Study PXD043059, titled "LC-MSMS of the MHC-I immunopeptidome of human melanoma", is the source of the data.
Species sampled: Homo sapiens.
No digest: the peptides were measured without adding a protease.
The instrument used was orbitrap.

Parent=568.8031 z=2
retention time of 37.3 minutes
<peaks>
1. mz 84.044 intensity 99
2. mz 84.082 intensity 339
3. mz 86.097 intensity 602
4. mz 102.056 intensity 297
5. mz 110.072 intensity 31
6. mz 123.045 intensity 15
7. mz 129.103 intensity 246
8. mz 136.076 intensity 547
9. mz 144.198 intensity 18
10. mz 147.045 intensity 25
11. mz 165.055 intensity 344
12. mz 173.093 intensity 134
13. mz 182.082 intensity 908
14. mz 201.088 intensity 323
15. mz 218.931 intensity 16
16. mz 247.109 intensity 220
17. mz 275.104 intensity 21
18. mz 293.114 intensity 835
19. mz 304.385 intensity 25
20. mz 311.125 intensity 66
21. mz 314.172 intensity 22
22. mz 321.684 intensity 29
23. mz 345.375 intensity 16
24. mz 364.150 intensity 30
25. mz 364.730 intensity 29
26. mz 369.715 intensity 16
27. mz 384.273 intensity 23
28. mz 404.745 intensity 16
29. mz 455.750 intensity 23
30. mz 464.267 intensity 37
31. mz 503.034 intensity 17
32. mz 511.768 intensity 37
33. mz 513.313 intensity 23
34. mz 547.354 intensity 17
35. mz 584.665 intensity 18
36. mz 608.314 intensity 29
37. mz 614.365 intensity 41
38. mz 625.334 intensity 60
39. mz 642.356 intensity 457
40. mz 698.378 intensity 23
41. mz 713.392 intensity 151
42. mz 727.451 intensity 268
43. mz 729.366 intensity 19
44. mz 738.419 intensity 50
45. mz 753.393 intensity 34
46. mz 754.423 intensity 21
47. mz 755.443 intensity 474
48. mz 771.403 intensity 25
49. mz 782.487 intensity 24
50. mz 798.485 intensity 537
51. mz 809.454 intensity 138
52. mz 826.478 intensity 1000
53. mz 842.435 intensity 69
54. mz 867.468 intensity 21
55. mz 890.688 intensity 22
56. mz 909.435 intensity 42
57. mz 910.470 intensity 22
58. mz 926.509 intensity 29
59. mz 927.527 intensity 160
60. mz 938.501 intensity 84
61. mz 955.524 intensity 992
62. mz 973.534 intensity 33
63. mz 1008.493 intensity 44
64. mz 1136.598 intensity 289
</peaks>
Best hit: KVREEIAEY
Confidence: 99%
Theoretical neutral mass: 1135.5873 Da
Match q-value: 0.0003
Source protein: Centromere protein F (CENPF, P49454)
Species: Homo sapiens
Observed mass: 1135.592 Da
Order taken from the database: none
Fragment annotation: 826.478 = b7+, 955.524 = b8+, 182.082 = y1+, 293.114 = y2-H2O+, 86.097 = imm(L/I), 136.076 = imm(Y), 798.485 = a7+, 755.443 = b6+, 642.356 = b5+, 84.082 = imm(K-NH3), 201.088 = AE internal, 102.056 = imm(E), 1136.598 = p+, 727.451 = a6+, 927.527 = a8+, 809.454 = b7-NH3+, 173.093 = AE-CO internal, 84.044 = imm(E-H2O), 938.501 = b8-NH3+, 311.125 = y2+, 625.334 = b5-NH3+, 738.419 = b6-NH3+, 1008.493 = y8+, 909.435 = y7+, 614.365 = a5+, 364.150 = y3-H2O+, 321.684 = b5++, 384.273 = b3+, 513.313 = b4+, 314.172 = EIA internal, 369.715 = b6-NH3++